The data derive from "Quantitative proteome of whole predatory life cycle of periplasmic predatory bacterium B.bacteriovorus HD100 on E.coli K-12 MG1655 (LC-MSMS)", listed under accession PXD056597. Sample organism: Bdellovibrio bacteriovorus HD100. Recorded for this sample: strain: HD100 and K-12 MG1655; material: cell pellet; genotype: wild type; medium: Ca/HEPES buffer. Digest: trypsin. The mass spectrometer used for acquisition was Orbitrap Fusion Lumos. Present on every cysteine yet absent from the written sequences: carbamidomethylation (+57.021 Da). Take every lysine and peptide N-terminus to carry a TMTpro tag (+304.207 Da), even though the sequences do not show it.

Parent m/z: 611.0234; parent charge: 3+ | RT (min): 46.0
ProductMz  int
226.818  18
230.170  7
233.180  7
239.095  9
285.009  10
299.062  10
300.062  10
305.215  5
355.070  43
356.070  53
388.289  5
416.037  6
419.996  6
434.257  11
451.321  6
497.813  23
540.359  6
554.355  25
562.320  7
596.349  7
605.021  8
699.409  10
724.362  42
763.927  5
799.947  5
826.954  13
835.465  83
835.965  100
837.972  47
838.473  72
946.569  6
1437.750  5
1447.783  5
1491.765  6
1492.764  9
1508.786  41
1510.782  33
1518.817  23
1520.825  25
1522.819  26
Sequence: EQKLPTTSYR, probability 90%
PTMs: only the fixed ones
Elemental formula: C69[13C]14H137N17[15N]4O24
Monoisotopic mass: 1830.0496 Da
Error: -0.7 ppm
Intensity explained: 16%
Bond coverage: 4 of 9
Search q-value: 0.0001
Species: Bdellovibrio bacteriovorus
Labelled peaks: y6 at 724.362, b4(2+) at 554.355, b3(2+) at 497.813, b1 at 434.257, y9(2+) at 699.409, prec-18(3+) at 605.021, b2 at 562.320, whole tag at 305.215